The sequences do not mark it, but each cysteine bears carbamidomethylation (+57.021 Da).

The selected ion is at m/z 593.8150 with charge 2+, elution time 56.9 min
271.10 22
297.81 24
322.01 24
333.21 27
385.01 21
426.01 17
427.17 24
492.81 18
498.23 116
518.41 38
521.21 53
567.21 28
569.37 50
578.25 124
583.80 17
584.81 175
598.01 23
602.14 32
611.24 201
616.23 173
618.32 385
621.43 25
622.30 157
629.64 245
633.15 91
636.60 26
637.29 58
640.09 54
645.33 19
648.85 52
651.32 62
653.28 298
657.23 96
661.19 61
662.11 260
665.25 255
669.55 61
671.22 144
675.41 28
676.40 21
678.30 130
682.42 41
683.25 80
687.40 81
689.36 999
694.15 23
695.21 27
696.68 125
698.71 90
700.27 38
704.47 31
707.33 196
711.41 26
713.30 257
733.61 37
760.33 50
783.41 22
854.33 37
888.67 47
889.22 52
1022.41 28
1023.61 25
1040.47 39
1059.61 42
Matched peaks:
- 689.36: y7+
- 618.32: y6+
- 713.30: a9+
- 584.81: precursor-H2O++
- 622.30: b8-H2O+
- 498.23: b6+
- 760.33: y8+
- 569.37: b7+
- 854.33: b10+
- 1022.41: b12-H2O+
- 333.21: y3+
- 427.17: b5+
- 271.10: a4+
First choice: GAGIQAAATLGEK
Probability correct: 99%
Formula: C50H87N15O18; Monoisotopic mass: 1185.6354 Da; Intensity explained: 38%; Bonds covered: 4 of 12; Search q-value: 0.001; Source protein: Dinitrogenase iron-molybdenum cofactor biosynthesis protein (dsmv_1350, S7V9F9); Position in protein: 50-62

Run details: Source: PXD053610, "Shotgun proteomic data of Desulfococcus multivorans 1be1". Organism of origin: Desulfococcus multivorans DSM 2059. Sample details: strain: 1be1 (DSM 2059); material: cells; extract: whole-cell lysate, tryptic digest (soluble proteins, shotgun). Peptides were produced with trypsin as the protease. Note that the instrument was Bruker Daltonics amaZon series. MS2 resolution: low (0.5 m/z tolerance).